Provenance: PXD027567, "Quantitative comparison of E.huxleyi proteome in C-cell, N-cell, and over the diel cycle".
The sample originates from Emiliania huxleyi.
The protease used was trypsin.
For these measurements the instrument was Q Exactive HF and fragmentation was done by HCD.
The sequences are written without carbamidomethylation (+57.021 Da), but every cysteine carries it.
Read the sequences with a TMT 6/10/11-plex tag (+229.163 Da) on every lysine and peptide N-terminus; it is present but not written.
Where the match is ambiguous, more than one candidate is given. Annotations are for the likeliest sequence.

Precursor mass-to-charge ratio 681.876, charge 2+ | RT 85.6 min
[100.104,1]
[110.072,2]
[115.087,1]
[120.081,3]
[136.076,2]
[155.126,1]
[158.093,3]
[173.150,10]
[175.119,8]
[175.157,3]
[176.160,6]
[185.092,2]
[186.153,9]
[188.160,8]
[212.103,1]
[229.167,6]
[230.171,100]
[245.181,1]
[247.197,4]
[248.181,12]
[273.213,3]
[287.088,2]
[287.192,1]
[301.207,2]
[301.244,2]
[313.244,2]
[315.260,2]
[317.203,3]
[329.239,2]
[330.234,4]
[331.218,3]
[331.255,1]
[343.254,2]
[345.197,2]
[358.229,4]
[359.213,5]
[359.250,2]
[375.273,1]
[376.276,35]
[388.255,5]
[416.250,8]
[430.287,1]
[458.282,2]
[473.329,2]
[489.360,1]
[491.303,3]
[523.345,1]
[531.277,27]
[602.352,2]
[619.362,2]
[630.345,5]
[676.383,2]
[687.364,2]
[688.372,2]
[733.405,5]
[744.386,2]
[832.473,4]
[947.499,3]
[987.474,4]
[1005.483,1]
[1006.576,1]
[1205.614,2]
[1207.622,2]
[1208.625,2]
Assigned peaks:
230.17	cleaved tag
359.25	y1-17
376.28	y1
388.26	a1
416.25	b1
491.30	y2
531.28	b2
602.35	a3
619.36	y3
630.35	b3
676.38	y4
687.36	b4
733.41	y5
744.39	b5
832.47	y6
947.50	y7
987.47	b7
Likeliest peptide: WDVGGQDK, 99%
Modifications: only the fixed ones; Elemental formula: C55[13C]8H97N13[15N]2O18; Calculated mass: 1361.7345 Da